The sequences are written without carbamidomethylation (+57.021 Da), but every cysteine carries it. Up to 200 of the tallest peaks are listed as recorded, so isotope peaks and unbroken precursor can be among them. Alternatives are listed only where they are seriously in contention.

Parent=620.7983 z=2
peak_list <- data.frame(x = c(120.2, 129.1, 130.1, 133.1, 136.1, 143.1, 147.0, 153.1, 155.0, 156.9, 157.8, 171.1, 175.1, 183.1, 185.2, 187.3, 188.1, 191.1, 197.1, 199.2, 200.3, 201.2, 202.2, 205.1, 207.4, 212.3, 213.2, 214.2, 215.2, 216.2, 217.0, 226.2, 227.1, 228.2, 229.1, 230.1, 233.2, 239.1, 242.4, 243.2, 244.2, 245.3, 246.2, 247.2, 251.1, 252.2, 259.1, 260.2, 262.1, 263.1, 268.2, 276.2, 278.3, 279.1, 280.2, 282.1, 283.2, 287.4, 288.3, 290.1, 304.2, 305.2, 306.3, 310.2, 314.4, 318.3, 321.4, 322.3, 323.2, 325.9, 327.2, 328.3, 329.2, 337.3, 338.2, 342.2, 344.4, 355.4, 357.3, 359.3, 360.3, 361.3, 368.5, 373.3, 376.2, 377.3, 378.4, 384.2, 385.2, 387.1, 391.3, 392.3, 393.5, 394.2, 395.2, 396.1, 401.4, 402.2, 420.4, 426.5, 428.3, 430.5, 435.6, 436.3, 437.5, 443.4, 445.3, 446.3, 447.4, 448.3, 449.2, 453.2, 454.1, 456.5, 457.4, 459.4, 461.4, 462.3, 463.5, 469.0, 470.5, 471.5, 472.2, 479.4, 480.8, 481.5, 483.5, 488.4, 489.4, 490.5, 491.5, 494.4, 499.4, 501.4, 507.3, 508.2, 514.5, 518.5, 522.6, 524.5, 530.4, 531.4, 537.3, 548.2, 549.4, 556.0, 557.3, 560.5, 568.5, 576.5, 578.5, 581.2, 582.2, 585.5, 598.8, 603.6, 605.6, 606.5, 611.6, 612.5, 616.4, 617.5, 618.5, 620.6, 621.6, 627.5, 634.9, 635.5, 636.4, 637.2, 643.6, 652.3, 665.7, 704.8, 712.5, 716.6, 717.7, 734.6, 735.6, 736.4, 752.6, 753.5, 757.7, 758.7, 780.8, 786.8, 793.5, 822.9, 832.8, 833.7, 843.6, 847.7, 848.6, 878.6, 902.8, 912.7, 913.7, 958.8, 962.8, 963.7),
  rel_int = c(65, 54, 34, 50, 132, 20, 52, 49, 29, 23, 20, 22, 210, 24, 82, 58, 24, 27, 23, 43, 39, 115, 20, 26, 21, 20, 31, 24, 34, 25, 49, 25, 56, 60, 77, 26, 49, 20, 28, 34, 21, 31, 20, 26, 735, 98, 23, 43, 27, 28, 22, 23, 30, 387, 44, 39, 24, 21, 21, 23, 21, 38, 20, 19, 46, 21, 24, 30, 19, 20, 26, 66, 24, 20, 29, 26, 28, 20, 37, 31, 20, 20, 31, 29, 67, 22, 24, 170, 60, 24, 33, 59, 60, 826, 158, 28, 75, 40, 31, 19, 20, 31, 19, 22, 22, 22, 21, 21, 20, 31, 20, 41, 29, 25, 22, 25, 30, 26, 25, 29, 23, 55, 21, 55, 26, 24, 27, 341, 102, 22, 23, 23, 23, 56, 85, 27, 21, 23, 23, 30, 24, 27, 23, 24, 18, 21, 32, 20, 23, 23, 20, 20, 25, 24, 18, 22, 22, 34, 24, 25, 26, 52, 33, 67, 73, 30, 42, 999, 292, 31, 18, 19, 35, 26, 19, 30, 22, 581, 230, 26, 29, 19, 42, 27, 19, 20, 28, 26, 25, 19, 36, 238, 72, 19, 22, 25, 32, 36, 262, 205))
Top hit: DYN[Deamidated]LVFSPER 0.99
Mods: deamidation on N3 | Molecular formula: C56H81N13O19 | Calculated monoisotopic mass: 1239.5772 Da | Precursor mass error: +3.9 ppm | Share of listed intensity explained: 50% | Bond coverage: 8 of 9
Explained peaks: 136.1 is immonium Y | 175.1 is y1 | 251.1 is a2 | 279.1 is b2 | 304.2 is y2 | 384.2 is y3-NH3 | 385.2 is y3-NH3 iso1 | 394.2 is b3 | 395.2 is b3 iso1 | 401.4 is y3 | 488.4 is y4 | 507.3 is b4 | 508.2 is b4 iso1 | 606.5 is b5 | 635.5 is y5 | 636.4 is y5 iso1 | 734.6 is y6 | 847.7 is y7 | 848.6 is y7 iso1 | 962.8 is y8 | 963.7 is y8 iso1

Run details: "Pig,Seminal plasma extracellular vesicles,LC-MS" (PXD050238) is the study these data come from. The material is from Sus scrofa domesticus. Recorded for this sample: strain: Yorkshire; material: seminal plasma extracellular vesicles; extract: ultracentrifugation-isolated vesicles, urea lysis, FASP trypsin digest. The peptides come from proteins digested with trypsin. For these measurements the instrument was Orbitrap Fusion and fragmentation was done by HCD. Fragments were measured at unit resolution, so match them within 0.5 m/z.